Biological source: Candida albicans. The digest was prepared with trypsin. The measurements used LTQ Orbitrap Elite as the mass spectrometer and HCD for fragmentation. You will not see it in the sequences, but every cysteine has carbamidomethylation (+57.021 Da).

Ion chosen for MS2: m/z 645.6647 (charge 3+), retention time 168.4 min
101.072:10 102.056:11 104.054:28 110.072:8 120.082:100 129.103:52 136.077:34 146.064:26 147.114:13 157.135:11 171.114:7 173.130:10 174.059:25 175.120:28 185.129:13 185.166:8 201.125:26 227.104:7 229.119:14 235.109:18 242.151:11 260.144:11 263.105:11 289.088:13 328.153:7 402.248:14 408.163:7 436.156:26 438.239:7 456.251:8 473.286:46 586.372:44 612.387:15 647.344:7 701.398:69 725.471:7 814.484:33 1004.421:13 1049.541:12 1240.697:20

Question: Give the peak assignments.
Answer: y1 (175.120) | y3 (402.248) | y4 (473.286) | y5 (586.372) | y6 (701.398) | y7 (814.484) | y11 (1240.697) | b1 (174.059) | b2 (289.088) | b3 (436.156) | b8-H2O (1004.421) | a1 (146.064) | a3 (408.163) | internal LA-CO (157.135) | internal TV-CO (173.130) | internal LA (185.129) | internal TV (201.125) | internal PE (227.104) | internal LD (229.119) | internal DF-CO (235.109) | internal MK (260.144) | internal DF (263.105) | internal PET (328.153) | internal KPET (456.251) | Imm-E (102.056) | Imm-M (104.054) | Imm-F (120.082)

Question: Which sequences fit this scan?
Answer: (+42.01)-MDFMKPETVLDLANIR (0.99)

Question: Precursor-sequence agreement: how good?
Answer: Taking 645.6620 as the calculated m/z, the error equals +4.2 ppm.

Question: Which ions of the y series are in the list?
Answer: y1, y3, y4, y5, y6, y7 and y11.

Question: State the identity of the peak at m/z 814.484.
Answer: It is y7 at m/z 814.484: the last 7 residues (LDLANIR), charge 1+.

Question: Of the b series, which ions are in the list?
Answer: b1, b2 and b3.